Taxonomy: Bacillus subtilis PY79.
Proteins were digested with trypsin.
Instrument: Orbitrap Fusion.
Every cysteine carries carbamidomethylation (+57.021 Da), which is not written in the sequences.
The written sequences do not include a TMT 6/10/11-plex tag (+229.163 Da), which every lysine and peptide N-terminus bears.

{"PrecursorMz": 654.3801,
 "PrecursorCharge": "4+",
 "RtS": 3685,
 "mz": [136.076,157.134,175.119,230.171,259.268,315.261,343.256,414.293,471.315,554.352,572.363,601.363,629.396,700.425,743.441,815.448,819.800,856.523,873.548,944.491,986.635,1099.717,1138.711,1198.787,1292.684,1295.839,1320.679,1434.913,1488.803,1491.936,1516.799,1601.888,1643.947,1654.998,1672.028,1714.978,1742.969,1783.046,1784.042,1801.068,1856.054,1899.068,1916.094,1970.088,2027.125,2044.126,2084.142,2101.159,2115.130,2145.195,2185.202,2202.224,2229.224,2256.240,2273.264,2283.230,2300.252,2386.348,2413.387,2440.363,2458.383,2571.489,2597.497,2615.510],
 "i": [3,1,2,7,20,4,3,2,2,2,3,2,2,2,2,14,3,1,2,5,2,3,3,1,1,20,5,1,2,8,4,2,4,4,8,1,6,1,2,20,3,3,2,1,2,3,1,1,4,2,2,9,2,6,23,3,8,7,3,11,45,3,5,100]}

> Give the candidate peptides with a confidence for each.
LAGTQDQYGRPVLLLNNKR
How sure: 90%

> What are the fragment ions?
y9 at 1295.839, b6 at 815.448, y12 at 1672.028, y11-17 at 1491.936, whole tag at 230.171, y12-17 at 1654.998, a1 at 315.261, b1 at 343.256, y7 at 1099.717, b4 at 572.363, Y immonium at 136.076, y1 at 175.119, y13-17 M+1 at 1784.042, b3 at 471.315, b2 at 414.293, b5 at 700.425, y4-17 at 743.441, y3-17 at 629.396, y6 at 986.635, y5 at 873.548, b4-18 at 554.352, y10-17 at 1434.913, y8 at 1198.787, y13-17 at 1783.046, y5-17 at 856.523

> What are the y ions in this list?
y1, y5, y6, y7, y8, y9 and y12.

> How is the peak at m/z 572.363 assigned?
m/z 572.363, ion b4, the first 4 residues (LAGT), charge 1+.

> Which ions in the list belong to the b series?
b1, b2, b3, b4, b5 and b6.